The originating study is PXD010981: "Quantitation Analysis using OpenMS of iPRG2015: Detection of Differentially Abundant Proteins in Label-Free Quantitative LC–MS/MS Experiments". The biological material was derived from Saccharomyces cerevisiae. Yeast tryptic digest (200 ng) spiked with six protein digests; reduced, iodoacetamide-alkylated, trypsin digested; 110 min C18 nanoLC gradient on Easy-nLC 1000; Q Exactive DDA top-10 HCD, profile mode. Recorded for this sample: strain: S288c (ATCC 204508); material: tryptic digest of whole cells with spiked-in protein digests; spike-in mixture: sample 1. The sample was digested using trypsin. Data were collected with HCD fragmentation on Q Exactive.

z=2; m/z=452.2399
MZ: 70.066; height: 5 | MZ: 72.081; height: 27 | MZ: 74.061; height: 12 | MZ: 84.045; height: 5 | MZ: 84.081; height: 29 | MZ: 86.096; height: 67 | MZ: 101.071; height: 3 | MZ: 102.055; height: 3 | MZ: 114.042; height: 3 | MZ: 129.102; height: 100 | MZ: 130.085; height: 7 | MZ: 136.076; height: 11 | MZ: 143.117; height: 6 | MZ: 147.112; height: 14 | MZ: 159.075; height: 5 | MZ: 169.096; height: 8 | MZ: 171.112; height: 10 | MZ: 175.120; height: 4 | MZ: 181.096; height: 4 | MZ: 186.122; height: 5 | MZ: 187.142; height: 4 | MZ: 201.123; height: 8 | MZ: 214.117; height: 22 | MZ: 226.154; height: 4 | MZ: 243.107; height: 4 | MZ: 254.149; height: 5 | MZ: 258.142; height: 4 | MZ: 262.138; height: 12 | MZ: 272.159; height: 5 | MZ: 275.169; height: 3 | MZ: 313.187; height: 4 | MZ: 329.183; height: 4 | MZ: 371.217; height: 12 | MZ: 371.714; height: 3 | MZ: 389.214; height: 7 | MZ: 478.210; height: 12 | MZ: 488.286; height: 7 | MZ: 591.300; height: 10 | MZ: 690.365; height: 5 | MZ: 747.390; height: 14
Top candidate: [Carbamidomethyl]-VGVLSEDK
Estimated confidence: good, 85%
Other candidates: something else (speculative, 15%)
PTMs: carbamidomethylation on the N-terminus | Calculated mass: 902.4709 Da | Precursor error: -6.3 ppm | Explained intensity: 72% | Cleavages seen: 6 of 7 | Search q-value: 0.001 | Observed mass: 902.465 Da
Fragment annotation: 72.08 is imm(V), 84.05 is imm(E-H2O), 84.08 is imm(K-NH3), 86.10 is imm(L/I), 102.06 is imm(E), 129.10 is a1, 130.09 is y1-NH3, 147.11 is y1, 186.12 is a2, 201.12 is int LS, 214.12 is b2, 262.14 is y2, 313.19 is b3, 478.21 is y4, 591.30 is y5, 690.37 is y6, 747.39 is y7